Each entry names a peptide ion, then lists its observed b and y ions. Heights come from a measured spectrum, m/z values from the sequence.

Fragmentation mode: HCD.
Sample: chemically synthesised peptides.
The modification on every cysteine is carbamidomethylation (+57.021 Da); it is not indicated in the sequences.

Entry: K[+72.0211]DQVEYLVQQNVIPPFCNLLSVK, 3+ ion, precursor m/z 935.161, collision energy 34
147.1128	37	y(1)
246.1812	12	y(2)
316.1503	67	b(2)
333.2133	21	y(3)
444.2089	99	b(3)
474.7373	17	b(7)^2
524.2715	24	b(8)^2
543.2773	58	b(4)
559.3813	8	y(5)
587.8181	6	y(10)^2
652.3301	11	b(10)^2
672.3199	50	b(5)
673.4243	11	y(6)
709.3515	26	b(11)^2
758.8857	13	b(12)^2
815.4278	8	b(13)^2
835.3832	65	b(6)
948.4673	100	b(7)
1047.5356	93	b(8)
1303.6528	8	b(10)
1417.6958	10	b(11)
1516.7642	13	b(12)

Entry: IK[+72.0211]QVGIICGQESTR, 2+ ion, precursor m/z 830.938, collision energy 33
175.1190	39	y(1)
314.2074	100	b(2)
363.1987	16	y(3)
442.2660	62	b(3)
492.2412	5	y(4)
541.3344	8	b(4)
598.3559	6	b(5)
620.2998	6	y(5)
677.3213	27	y(6)
711.4399	8	b(6)
1120.5415	29	y(10)

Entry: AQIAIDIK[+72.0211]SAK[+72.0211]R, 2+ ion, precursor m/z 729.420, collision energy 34
175.1190	54	y(1)
200.1030	100	b(2)
313.1870	39	b(3)
384.2242	23	b(4)
446.2722	5	y(3)
533.3042	25	y(4)
573.3299	23	y(9)^2
733.4203	25	y(5)
846.5043	37	y(6)
961.5313	71	y(7)
1074.6154	63	y(8)
1145.6525	70	y(9)
1258.7366	34	y(10)